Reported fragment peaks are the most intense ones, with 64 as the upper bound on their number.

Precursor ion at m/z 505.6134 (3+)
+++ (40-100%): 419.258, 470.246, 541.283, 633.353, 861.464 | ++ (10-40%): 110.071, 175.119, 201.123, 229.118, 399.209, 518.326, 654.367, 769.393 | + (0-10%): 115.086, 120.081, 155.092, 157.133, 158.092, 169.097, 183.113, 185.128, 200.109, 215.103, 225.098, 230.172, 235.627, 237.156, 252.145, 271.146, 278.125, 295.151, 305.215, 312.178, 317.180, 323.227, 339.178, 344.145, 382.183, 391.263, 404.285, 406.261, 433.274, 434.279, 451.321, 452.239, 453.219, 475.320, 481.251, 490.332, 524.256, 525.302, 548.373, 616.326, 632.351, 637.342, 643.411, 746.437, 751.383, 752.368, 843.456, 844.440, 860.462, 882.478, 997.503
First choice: (+304.21)-NVDLDLAASHR
Probability correct: 99%
Elemental formula: C58[13C]7H108N18[15N]2O21
Calculated monoisotopic mass: 1513.8173 Da
Precursor mass error: +0.7 ppm
Share of listed intensity explained: 88%
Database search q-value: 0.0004
Protein: Probable E3 ubiquitin-protein ligase HERC1 (HERC1, Q15751)
Stretches of unproven order: none
Peak annotations: 110.071 = H immonium, 157.133 = int(LA-CO), 158.092 = y1-NH3, 175.119 = y1, 185.128 = int(LA), 200.109 = y3 2+, 201.123 = int(DL-CO), 215.103 = int(VD), 225.098 = int(SH), 229.118 = int(DL), 235.627 = y4 2+, 271.146 = y5 2+, 295.151 = y2-NH3, 305.215 = whole tag, 312.178 = y2, 344.145 = int(DLD), 382.183 = y3-NH3, 391.263 = a1, 399.209 = y3, 419.258 = b1, 452.239 = y4-H2O, 453.219 = y4-NH3, 470.246 = y4, 490.332 = a2, 518.326 = b2, 524.256 = y5-NH3, 541.283 = y5, 616.326 = b3-NH3, 633.353 = b3, 637.342 = y6-NH3, 654.367 = y6, 746.437 = b4, 751.383 = y7-H2O, 752.368 = y7-NH3, 769.393 = y7, 843.456 = b5-H2O, 844.440 = b5-NH3, 861.464 = b5, 882.478 = y8, 997.503 = y9

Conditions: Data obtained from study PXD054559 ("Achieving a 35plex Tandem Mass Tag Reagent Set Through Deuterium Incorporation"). Sample: Homo sapiens. Experimental condition: material: cells. Protein cleavage by trypsin. Fragmentation was done with HCD.